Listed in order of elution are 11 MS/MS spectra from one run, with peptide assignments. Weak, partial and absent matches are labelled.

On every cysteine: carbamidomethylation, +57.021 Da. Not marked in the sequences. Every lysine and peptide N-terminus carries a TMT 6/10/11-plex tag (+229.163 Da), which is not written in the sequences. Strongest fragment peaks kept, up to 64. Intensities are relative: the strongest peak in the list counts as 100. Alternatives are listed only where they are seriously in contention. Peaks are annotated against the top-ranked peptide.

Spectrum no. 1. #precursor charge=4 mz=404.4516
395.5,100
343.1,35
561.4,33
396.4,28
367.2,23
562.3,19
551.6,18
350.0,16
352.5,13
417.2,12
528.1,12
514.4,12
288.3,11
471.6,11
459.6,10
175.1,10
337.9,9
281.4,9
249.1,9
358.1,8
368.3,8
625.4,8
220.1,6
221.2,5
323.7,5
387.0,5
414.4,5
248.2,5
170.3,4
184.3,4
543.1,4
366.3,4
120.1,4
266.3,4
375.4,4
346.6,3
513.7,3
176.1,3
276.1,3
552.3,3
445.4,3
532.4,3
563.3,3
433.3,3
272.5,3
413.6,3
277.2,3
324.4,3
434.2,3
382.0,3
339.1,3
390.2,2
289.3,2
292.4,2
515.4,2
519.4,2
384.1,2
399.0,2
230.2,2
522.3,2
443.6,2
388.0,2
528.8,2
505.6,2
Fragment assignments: 175.1: y1; 288.3: y2; 561.4: y4; 281.4: y4^2; 350.0: y5^2; 471.6: y7^2; 551.6: y8^2; 417.2: y9^3; 367.2: b1; 514.4: b2; 337.9: b3^2; 395.5: b4^2; 459.6: b5^2; 528.1: b6^2; 352.5: b6^3; 120.1: imm. F; 368.3: b1+i; 515.4: b2+i
Interpretation: HFCDQHCLLR (prob. 99%)
Chemical formula: C66[13C]4H108N21[15N]O18S2
Calculated mass: 1613.7758 Da
Precursor mass error: +0.9 ppm
Backbone bonds with an ion: 8 of 9
Taxon: Homo sapiens

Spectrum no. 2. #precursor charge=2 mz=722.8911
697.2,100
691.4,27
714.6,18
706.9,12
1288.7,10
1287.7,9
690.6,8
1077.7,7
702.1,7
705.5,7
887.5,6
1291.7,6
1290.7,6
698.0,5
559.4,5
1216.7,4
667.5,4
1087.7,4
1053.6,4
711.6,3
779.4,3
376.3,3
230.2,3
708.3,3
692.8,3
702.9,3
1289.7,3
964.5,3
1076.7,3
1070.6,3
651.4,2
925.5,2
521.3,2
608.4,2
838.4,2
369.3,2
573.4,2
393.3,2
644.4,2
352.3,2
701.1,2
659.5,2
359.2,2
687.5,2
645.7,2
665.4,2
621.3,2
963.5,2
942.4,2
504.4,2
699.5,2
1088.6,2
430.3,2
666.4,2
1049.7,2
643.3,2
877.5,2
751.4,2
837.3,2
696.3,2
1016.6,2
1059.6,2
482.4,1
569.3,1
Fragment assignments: 369.3: y3; 393.3: b1; 521.3: b2; 608.4: b3; 963.5: b7; 1076.7: b8; 352.3: y3-NH3
Interpretation: YQSGPNSLPPR (prob. 90%)
Chemical formula: C61[13C]4H102N17[15N]O19
Calculated mass: 1443.7673 Da
Precursor mass error: +0.2 ppm
Backbone bonds with an ion: 5 of 10
Taxon: Homo sapiens

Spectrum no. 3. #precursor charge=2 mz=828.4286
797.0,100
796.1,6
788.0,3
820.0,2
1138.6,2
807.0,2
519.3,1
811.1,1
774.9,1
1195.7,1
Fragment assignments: none made
Interpretation: ASGM[Oxidation]TTLSAELSSR (prob. 60%)

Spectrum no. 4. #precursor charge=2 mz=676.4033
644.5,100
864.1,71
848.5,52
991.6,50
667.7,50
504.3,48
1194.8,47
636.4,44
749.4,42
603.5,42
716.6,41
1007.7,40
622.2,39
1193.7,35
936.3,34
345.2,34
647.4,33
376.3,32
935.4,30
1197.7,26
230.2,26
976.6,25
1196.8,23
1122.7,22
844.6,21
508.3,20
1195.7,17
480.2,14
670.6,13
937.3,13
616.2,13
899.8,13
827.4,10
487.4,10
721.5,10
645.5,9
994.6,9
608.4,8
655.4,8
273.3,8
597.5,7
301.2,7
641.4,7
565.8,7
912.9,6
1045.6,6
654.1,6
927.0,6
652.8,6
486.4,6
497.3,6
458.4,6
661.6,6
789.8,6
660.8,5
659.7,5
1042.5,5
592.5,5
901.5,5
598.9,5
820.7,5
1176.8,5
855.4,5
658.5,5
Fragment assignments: 376.3: y1; 603.5: y3; 716.6: y4; 844.6: y5; 1007.7: y6; 345.2: b1; 508.3: b2; 636.4: b3; 749.4: b4; 848.5: b5; 976.6: b6; 486.4: y2-H2O; 487.4: y2-NH3; 480.2: a2; 608.4: a3; 721.5: a4; 504.3: y2 or y6^2; 667.7: parent-H2O^2
Interpretation: DYQLVQK (prob. 99%)
Chemical formula: C56[13C]8H104N12[15N]2O17
Calculated mass: 1350.7913 Da
Precursor mass error: +0.6 ppm
Backbone bonds with an ion: 6 of 6
Taxon: Homo sapiens

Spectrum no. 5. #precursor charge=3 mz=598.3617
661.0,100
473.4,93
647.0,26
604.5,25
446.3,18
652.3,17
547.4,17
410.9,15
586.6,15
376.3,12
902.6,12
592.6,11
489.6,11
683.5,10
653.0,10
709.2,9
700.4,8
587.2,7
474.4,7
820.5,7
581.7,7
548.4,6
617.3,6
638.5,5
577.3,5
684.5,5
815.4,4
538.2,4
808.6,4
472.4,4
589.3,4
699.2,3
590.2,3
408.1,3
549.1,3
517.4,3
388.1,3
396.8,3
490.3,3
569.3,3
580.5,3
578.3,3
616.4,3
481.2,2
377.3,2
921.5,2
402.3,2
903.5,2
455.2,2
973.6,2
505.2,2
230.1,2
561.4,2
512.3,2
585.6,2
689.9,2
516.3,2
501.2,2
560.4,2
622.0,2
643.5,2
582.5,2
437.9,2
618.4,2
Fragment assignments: 376.3: y1; 473.4: y2; 586.6: y3; 700.4: y4; 902.6: y6; 973.6: y7; 683.5: b4; 410.9: b5^2; 446.3: b6^2; 604.5: b9^2; 661.0: b10^2; 709.2: b11^2; 592.6: parent-H2O^3; 377.3: y1+i; 474.4: y2+i; 684.5: b4+i; 903.5: y6+i
Interpretation: LLLNHASDNIPK (prob. 99%)
Chemical formula: C75[13C]8H139N19[15N]2O22
Calculated mass: 1792.0613 Da
Precursor mass error: +1.1 ppm
Backbone bonds with an ion: 7 of 11
Taxon: Homo sapiens

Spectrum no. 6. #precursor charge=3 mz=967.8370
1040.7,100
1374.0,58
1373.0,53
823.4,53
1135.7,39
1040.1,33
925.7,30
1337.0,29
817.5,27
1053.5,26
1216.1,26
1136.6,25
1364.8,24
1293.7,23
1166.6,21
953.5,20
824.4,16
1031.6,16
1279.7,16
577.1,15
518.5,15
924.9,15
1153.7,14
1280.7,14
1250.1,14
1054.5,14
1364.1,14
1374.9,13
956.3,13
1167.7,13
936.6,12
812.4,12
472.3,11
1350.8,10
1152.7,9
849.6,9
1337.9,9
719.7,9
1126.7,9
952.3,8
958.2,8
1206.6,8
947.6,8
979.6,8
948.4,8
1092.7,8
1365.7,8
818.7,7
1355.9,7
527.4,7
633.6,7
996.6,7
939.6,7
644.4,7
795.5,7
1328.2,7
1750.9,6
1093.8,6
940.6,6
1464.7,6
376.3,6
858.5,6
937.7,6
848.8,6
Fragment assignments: 472.3: y4; 1152.7: y11; 577.1: y11^2; 633.6: y12^2; 719.7: y14^2; 1040.1: y20^2; 1250.1: y24^2; 823.4: b6; 1053.5: b8; 527.4: b8^2; 1166.6: b9; 1279.7: b10; 1464.7: b12; 1216.1: b22^2; 1364.1: b25^2; 795.5: y7-NH3; 939.6: y9-NH3; 1135.7: y11-NH3; 376.3: a2; 812.4: y7 or y16^2; 824.4: b6+i; 1054.5: b8+i; 1136.6: y11-NH3+i; 1167.7: b9+i; 1280.7: b10+i
Interpretation: SSSCGDTELLGQATLPVGSPSRPLSR (prob. 99%)
Chemical formula: C118[13C]4H206N35[15N]O43S
Calculated mass: 2900.4865 Da
Precursor mass error: +0.9 ppm
Backbone bonds with an ion: 10 of 25
Taxon: Homo sapiens

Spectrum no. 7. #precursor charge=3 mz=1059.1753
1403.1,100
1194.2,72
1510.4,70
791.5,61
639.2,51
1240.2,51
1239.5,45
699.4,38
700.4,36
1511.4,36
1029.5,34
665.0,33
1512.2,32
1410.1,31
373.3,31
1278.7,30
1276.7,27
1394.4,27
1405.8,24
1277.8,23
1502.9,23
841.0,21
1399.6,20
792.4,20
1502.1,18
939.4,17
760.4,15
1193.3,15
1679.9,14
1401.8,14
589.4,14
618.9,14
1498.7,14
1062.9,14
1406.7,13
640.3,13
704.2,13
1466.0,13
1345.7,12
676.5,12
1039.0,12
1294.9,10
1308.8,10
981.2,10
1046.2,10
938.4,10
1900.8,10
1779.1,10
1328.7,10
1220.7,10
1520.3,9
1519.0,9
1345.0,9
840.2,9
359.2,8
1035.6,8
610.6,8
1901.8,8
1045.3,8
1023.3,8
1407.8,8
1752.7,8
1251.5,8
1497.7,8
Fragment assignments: 373.3: y3; 699.4: y6; 610.6: y8^2; 1276.7: y9; 639.2: y9^2; 1405.8: y10; 760.4: y11^2; 840.2: y12^2; 1193.3: y18^2; 359.2: b1; 589.4: b3; 676.5: b4; 791.5: b5; 938.4: b6; 1497.7: b11; 1239.5: b17^2; 1345.0: b19^2; 1752.7: b13-H2O; 1278.7: b18-H2O^2; 792.4: b5+i; 1277.8: y9+i; 1406.7: y10+i
Interpretation: ETESDFDNCAVCIEGYKPNDVVR (prob. 99%)
Chemical formula: C129[13C]8H213N33[15N]2O47S2
Calculated mass: 3174.5004 Da
Precursor mass error: +1.2 ppm
Backbone bonds with an ion: 13 of 22
Taxon: Homo sapiens

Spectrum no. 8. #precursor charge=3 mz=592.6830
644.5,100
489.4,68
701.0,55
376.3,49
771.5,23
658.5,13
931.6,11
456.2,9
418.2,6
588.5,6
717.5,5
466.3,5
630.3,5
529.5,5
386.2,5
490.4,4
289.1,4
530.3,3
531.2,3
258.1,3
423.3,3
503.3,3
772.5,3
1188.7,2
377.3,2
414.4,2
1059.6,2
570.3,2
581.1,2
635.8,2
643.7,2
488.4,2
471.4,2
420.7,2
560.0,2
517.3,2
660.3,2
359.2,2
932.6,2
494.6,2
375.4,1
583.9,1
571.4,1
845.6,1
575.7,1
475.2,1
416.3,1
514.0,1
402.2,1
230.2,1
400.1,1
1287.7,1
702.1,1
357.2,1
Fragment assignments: 376.3: y1; 489.4: y2; 588.5: y3; 717.5: y4; 845.6: y5; 423.3: y5^2; 503.3: y6^2; 416.3: b2; 529.5: b3; 658.5: b4; 771.5: b5; 386.2: b5^2; 931.6: b6; 466.3: b6^2; 1059.6: b7; 1188.7: b8; 1287.7: b9; 644.5: b9^2; 701.0: b10^2; 414.4: y5-H2O^2; 490.4: y2+i; 772.5: b5+i; 932.6: b6+i
Interpretation: SVIEICQEVIK (prob. 99%)
Chemical formula: C73[13C]8H140N16[15N]2O23S
Calculated mass: 1775.0269 Da
Precursor mass error: +0.2 ppm
Backbone bonds with an ion: 9 of 10
Taxon: Homo sapiens

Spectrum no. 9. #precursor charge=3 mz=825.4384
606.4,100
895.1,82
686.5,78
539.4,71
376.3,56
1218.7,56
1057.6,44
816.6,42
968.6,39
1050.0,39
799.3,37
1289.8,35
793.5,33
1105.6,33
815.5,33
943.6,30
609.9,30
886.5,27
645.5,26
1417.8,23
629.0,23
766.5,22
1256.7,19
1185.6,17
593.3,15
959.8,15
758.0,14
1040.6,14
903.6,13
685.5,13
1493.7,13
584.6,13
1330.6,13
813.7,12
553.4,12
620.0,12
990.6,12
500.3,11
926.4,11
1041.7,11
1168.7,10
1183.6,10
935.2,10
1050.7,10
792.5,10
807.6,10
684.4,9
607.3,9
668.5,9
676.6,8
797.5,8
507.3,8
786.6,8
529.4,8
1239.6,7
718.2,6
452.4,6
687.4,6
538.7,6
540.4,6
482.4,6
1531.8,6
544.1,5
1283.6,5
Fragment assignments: 376.3: y1; 539.4: y2; 686.5: y3; 815.5: y4; 943.6: y5; 1057.6: y6; 529.4: y6^2; 1185.6: y7; 593.3: y7^2; 1256.7: y8; 629.0: y8^2; 786.6: y11^2; 935.2: y14^2; 507.3: b2; 606.4: b3; 816.6: b5; 903.6: b6; 452.4: b6^2; 990.6: b7; 1105.6: b8; 553.4: b8^2; 1218.7: b9; 609.9: b9^2; 1289.8: b10; 645.5: b10^2; 1417.8: b11; 1531.8: b12; 766.5: b12^2; 895.1: b14^2; 968.6: b15^2; 1050.0: b16^2; 668.5: y3-H2O; 797.5: y4-H2O; 1040.6: y6-NH3; 1239.6: y8-NH3; 620.0: y8-H2O^2; 676.6: y9-H2O^2; 959.8: b15-H2O^2; 685.5: b4-H2O or y9^2; 886.5: y13^2 or b6-NH3; 540.4: y2+i; 607.3: b3+i; 687.4: y3+i
Interpretation: YNVPISSDIAQNQEFYK (prob. 99%)
Chemical formula: C107[13C]8H174N24[15N]2O34
Calculated mass: 2473.2895 Da
Precursor mass error: +1.6 ppm
Backbone bonds with an ion: 14 of 16
Taxon: Homo sapiens

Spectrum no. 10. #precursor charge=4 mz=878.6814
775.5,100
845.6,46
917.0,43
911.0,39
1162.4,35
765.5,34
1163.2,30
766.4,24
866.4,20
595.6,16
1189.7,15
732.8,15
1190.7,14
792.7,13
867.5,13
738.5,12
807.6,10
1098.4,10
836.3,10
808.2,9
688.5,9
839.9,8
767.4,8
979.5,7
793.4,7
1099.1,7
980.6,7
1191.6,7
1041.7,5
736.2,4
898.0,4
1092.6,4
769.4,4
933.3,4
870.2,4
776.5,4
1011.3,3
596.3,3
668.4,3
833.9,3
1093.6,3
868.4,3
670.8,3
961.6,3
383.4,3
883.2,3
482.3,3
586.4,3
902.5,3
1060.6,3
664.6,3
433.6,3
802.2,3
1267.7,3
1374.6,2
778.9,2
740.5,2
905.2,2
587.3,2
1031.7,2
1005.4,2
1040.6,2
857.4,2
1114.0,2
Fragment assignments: 482.3: y3; 668.4: y4; 765.5: y5; 866.4: y6; 979.5: y7; 1092.6: y8; 1189.7: y9; 595.6: y9^2; 792.7: b11^2; 1040.6: b17^2; 1098.4: b18^2; 732.8: b18^3; 1162.4: b19^2; 775.5: b19^3; 807.6: b20^3; 867.5: y6+i; 1093.6: y8+i; 1190.7: y9+i
Interpretation: CGLGYHQQCHIPIAGSADQPLLTPWFCR (prob. 99%)
Chemical formula: C153[13C]4H236N43[15N]O42S3
Calculated mass: 3510.6950 Da
Precursor mass error: +0.4 ppm
Backbone bonds with an ion: 10 of 27
Taxon: Homo sapiens

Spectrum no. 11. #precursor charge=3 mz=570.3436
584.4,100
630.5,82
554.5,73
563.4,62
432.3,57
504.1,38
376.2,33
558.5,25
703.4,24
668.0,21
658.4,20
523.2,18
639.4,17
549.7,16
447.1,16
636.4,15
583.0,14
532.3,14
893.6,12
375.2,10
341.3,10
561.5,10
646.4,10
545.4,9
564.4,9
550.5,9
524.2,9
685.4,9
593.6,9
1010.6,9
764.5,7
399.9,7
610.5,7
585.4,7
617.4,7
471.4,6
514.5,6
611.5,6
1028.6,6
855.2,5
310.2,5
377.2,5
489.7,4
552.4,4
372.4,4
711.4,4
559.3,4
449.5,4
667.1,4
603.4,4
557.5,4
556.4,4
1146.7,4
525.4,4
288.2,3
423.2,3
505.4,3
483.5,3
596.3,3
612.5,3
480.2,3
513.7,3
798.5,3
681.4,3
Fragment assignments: 288.2: y2; 375.2: y3; 432.3: y4; 545.4: y5; 646.4: y6; 703.4: y7; 1028.6: y10; 563.4: y11^2; 471.4: b3; 584.4: b4; 681.4: b5; 341.3: b5^2; 893.6: b7; 447.1: b7^2; 504.1: b8^2; 532.3: b9^2; 583.0: b10^2; 639.4: b11^2; 668.0: b12^2; 711.4: b13^2; 685.4: y7-H2O; 798.5: y8-H2O; 1010.6: y10-H2O; 554.5: y11-H2O^2; 1146.7: b10-H2O; 630.5: b11-H2O^2; 372.4: a2; 556.4: a4; 585.4: b4+i
Interpretation: LGALPPDIGTLGSLR (prob. 99%)
Chemical formula: C74[13C]4H134N19[15N]O22
Calculated mass: 1708.0086 Da
Precursor mass error: +0.2 ppm
Backbone bonds with an ion: 10 of 14
Taxon: Homo sapiens

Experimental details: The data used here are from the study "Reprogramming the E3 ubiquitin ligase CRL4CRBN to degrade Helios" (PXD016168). Species: Homo sapiens. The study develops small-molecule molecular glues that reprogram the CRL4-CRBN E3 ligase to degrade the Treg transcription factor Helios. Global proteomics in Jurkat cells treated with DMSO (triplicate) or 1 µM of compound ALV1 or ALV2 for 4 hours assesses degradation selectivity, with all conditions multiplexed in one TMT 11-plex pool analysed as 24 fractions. Sample conditions: run type: fraction series; strain: Jurkat; material: cells; health: T-cell acute lymphoblastic leukemia cell line; time: 4 hours; tmt channels: vehicle (DMSO) x3, ALV1 1 µM, ALV2 1 µM; fraction: 24. The protease here was trypsin. MS2 spectra: CID, acquired on Orbitrap Fusion Lumos. Fragment masses are of low resolution, good to about 0.5 m/z.